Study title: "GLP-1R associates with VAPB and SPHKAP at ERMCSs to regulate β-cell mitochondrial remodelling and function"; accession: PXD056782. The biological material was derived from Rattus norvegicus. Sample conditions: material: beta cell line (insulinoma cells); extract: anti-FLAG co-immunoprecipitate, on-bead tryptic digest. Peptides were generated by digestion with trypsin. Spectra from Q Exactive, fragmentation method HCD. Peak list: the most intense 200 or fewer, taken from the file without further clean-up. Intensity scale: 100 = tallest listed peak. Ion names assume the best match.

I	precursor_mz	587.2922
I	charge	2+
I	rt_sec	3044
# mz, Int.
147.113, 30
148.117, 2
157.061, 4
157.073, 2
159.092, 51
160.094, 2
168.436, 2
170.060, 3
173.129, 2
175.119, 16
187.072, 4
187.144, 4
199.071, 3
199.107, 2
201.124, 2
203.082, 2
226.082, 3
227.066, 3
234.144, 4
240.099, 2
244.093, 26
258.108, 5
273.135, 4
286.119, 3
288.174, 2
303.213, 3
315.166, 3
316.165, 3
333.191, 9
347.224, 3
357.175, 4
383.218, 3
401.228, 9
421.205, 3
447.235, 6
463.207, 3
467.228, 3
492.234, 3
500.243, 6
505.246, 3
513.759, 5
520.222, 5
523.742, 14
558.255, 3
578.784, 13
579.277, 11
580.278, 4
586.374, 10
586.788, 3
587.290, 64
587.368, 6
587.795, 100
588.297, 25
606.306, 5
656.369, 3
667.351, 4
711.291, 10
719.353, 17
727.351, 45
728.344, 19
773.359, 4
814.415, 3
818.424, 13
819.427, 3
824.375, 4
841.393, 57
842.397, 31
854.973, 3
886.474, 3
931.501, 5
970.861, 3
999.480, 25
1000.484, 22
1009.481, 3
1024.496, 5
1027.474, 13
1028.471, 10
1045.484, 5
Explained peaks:
precursor(2+) 587.29
b7 841.39
imm. W 159.09
b6 727.35
b7 iso1 842.40
y1 147.11
a8 999.48
a8 iso1 1000.48
precursor-NH3(2+) 578.78
b8 1027.47
b8 iso1 1028.47
y2 333.19
b3 401.23
y3 447.24
y8(2+) 513.76
y6 773.36
b7-NH3 824.38
b3-H2O 383.22
b7(2+) 421.21
y8-NH3(2+) 505.25
y2-NH3 316.17
imm. W iso1 160.09
y1 iso1 148.12
Candidates:
- FPRPNDNWK, 95%
Molecular formula: C54H76N16O14; Bonds covered: 5 of 8; Measured neutral mass: 1172.570 Da